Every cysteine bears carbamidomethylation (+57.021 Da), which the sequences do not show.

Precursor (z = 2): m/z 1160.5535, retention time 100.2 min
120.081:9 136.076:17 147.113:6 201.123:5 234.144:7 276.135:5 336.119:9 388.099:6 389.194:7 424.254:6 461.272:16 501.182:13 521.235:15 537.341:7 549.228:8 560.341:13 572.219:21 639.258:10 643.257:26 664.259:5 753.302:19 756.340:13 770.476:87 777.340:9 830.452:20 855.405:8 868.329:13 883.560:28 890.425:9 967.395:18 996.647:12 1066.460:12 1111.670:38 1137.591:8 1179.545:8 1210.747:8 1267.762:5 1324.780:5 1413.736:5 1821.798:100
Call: FQQDMEQYLSTGYLQIAER
Confidence: 0.60
Assignments:
120.081 9 Imm-F
136.076 17 Imm-Y
147.113 6 ?
201.123 5 ?
234.144 7 ?
276.135 5 b2
336.119 9 ?
388.099 6 ?
389.194 7 ?
424.254 6 ?
461.272 16 ?
501.182 13 ?
521.235 15 ?
537.341 7 ?
549.228 8 ?
560.341 13 ?
572.219 21 ?
639.258 10 ?
643.257 26 ?
664.259 5 ?
753.302 19 ?
756.340 13 ?
770.476 87 ?
777.340 9 ?
830.452 20 ?
855.405 8 ?
868.329 13 ?
883.560 28 ?
890.425 9 ?
967.395 18 ?
996.647 12 ?
1066.460 12 ?
1111.670 38 ?
1137.591 8 y10
1179.545 8 ?
1210.747 8 ?
1267.762 5 ?
1324.780 5 ?
1413.736 5 y12
1821.798 100 ?

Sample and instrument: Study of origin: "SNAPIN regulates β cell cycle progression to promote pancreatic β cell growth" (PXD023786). This sample is of Mus musculus origin. Sample details: strain: Min6; material: pancreatic beta cell line cells; treatment: anti-Flag pull-down; extract: Flag immunoprecipitation eluate. The sample was digested using trypsin. Acquisition: HCD on Orbitrap Fusion Lumos.